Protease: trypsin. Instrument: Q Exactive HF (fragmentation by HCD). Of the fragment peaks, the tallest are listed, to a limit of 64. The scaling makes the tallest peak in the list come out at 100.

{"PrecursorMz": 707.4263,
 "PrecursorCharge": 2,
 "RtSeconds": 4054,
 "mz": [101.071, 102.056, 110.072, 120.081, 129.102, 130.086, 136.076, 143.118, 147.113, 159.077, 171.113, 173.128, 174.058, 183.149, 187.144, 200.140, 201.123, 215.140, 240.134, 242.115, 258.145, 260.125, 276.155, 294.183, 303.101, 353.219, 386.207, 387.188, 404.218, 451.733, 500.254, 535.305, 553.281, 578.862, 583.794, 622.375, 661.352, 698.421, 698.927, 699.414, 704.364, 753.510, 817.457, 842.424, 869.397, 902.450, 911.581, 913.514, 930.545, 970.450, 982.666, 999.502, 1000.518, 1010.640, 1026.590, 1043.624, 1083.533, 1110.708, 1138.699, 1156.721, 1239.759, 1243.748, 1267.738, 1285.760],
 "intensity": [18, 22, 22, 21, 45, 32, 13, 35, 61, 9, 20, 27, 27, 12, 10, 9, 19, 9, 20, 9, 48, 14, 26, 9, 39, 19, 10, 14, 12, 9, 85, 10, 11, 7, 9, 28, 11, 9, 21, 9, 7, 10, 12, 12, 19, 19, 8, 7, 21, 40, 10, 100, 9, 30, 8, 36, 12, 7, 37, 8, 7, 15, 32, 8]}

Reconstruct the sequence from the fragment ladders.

With m/z 707.4263 and charge 2+, the precursor has a neutral mass of 1412.838 Da.

The y ions, taken from the C-terminus, build up from water plus a proton (19.018):
y1 147.113: +128.095 = K
y2 276.155: +129.042 = E
y3 404.218: +128.063 = Q
y ion 661.352: +257.134 = possibly A + W, or E + K, or R + T (order not shown)
y ion 817.457: +156.105 = R
y ion 930.545: +113.088 = L/I
y ion 1043.624: +113.079 = L/I
y ion 1156.721: +113.097 = L/I
y ion 1243.748: +87.027 = S
Beyond the last y ion, up to the whole peptide (MH+): 170.10 = possibly A + V, or G + L/I (order not shown)

b series, reading in from the N-terminus, initial value a proton (1.007):
b2 171.113: +170.106 = possibly A + V, or G + L/I (order not shown)
b3 258.145: +87.032 = S
b ion 753.510: +495.365 = a stretch of undetermined residues
b ion 911.581: +158.071 = possibly A + S, or G + T (order not shown)
b ion 1010.640: +99.059 = V
b ion 1138.699: +128.059 = Q
b ion 1267.738: +129.039 = E
How far from the last b ion to MH+ minus water? 128.10 = K

Combined: <170.106>SLLLR<158.071>VQEK. These steps give only the mass of each gap. Read L as L or I.

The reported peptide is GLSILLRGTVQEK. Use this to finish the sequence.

170.106 = GL (calculated 170.106)
158.071 = GT (calculated 158.069)
Total: 1412.835 Da calculated, 1412.838 Da from the precursor.

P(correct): 0.99
Fragment ions:
147.113,y1
258.145,b3
129.102,y1-H2O
1138.699,b11
1043.624,y9
143.118,a2
1267.738,b12
130.086,y1-NH3
1010.640,b10
622.375,y11++
173.128,internal LS-CO
276.155,y2
102.056,immonium E
930.545,y8
171.113,b2
240.134,b3-H2O
201.123,internal LS
353.219,b4-H2O
101.071,immonium Q
1243.748,y11
387.188,y3-NH3
817.457,y7
404.218,y3
661.352,y6
753.510,b7
386.207,y3-H2O
698.421,precursor-H2O++
159.077,internal GT
1156.721,y10
1026.590,y9-NH3
911.581,b9
578.862,y10++
1110.708,a11
913.514,y8-NH3